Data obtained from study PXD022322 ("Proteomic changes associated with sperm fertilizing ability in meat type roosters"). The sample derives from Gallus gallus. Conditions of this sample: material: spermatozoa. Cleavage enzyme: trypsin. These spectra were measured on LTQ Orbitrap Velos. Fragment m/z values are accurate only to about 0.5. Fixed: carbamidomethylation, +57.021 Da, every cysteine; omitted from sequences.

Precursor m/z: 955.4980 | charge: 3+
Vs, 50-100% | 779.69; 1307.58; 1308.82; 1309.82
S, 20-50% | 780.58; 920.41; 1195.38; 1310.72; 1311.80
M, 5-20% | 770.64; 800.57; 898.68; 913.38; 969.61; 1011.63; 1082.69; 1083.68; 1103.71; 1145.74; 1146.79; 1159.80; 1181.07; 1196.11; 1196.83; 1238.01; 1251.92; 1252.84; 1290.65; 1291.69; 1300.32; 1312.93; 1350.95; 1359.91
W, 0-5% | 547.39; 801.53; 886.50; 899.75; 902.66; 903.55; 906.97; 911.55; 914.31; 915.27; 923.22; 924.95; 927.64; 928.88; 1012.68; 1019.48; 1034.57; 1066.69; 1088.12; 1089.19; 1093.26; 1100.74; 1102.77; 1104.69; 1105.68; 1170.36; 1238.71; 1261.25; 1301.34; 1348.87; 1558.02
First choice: NVREATESFASDPITYRPVAIALDTK [very likely, 90%]
Modifications: none; Mass error: +0.2 ppm; Explained intensity: 48%; Cleavages seen: 10 of 25; Precursor neutral mass: 2863.472 Da; Residues the ladder does not order: N1-E7, S8-F9, A10-D12, P13-Y16, P18-I21
What each peak is:
547.39,y(5)+
770.64,y(14)-H2O++
779.69,y(14)++
800.57,b(7)+
927.64,y(9)+
969.61,b(17)++
1034.57,b(9)+
1083.68,y(10)+
1159.80,b(21)++
1195.38,b(22)++
1251.92,b(23)++
1290.65,b(12)-NH3+
1307.58,b(12)+
1308.82,b(24)++
1359.91,b(25)++
1558.02,y(14)+